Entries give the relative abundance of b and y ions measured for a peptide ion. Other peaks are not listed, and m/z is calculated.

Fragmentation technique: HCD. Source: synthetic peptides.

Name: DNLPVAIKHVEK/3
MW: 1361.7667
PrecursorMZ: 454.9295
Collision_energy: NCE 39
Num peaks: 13
147.1128 999 y(1)
230.0771 539 b(2)
276.1554 90 y(2)
375.2238 90 y(3)
377.2345 30 y(6)++
412.7531 80 y(7)++
462.2873 90 y(8)++
510.8137 120 y(9)++
512.2827 220 y(4)
640.3777 170 y(5)
753.4617 90 y(6)
824.4988 250 y(7)
923.5673 100 y(8)

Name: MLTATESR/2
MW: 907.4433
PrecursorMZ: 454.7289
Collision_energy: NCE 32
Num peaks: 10
175.1190 50 y(1)
245.1318 160 b(2)
262.1510 160 y(2)
346.1795 40 b(3)
391.1936 40 y(3)
492.2412 180 y(4)
563.2784 250 y(5)
647.3069 30 b(6)
664.3260 999 y(6)
777.4101 180 y(7)

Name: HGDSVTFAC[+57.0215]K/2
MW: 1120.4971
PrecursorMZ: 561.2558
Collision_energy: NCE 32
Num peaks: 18
147.1128 428 y(1)
195.0876 428 b(2)
307.1435 999 y(2)
310.1146 214 b(3)
378.1806 428 y(3)
397.1466 107 b(4)
408.1878 71 b(8)++
496.2150 107 b(5)
525.2490 214 y(4)
597.2627 250 b(6)
626.2966 250 y(5)
725.3651 71 y(6)
744.3311 321 b(7)
812.3971 178 y(7)
815.3682 535 b(8)
927.4241 250 y(8)
975.3989 143 b(9)
984.4455 678 y(9)

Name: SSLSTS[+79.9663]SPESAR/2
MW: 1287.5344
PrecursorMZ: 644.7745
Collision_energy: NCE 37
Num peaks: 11
175.0713 380 b(2)
175.1190 420 y(1)
246.1561 100 y(2)
288.1554 140 b(3)
333.1881 270 y(3)
375.1874 50 b(4)
462.2307 100 y(4)
559.2834 999 y(5)
646.3155 549 y(6)
813.3138 110 y(7)
1001.3936 80 y(9)

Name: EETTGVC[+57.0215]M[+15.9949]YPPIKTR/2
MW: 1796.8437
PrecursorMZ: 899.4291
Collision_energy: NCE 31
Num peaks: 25
175.1190 70 y(1)
259.0925 80 b(2)
276.1666 120 y(2)
360.1401 20 b(3)
404.2616 260 y(3)
511.2786 10 y(8)++
518.2093 50 b(5)
591.2939 110 y(9)++
614.3984 150 y(5)
617.2777 40 b(6)
640.8281 20 y(10)++
669.3389 130 y(11)++
711.4512 999 y(6)
719.8627 150 y(12)++
770.3865 140 y(13)++
777.3083 20 b(7)
834.9078 20 y(14)++
874.5145 290 y(7)
924.3438 20 b(8)
1021.5499 150 y(8)
1087.4071 20 b(9)
1181.5806 350 y(9)
1280.6489 50 y(10)
1337.6704 100 y(11)
1438.7181 10 y(12)

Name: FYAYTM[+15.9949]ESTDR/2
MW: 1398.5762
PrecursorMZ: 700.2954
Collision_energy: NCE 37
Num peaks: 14
175.1190 569 y(1)
290.1459 60 y(2)
311.1390 999 b(2)
377.6554 20 y(6)++
382.1761 250 b(3)
391.1936 90 y(3)
428.1793 40 y(7)++
478.2256 370 y(4)
607.2682 280 y(5)
754.3036 150 y(6)
855.3513 240 y(7)
1018.4146 130 y(8)
1089.4517 170 y(9)
1252.5150 10 y(10)

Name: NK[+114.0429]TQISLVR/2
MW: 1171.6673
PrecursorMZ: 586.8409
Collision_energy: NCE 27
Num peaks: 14
175.1190 110 y(1)
274.1874 50 y(2)
357.1881 390 b(2)
387.2714 50 y(3)
458.2358 100 b(3)
474.3035 260 y(4)
529.8195 320 y(8)++
699.3784 50 b(5)
715.4461 290 y(6)
786.4105 20 b(6)
816.4938 999 y(7)
899.4945 10 b(7)
998.5629 30 b(8)
1058.6317 10 y(8)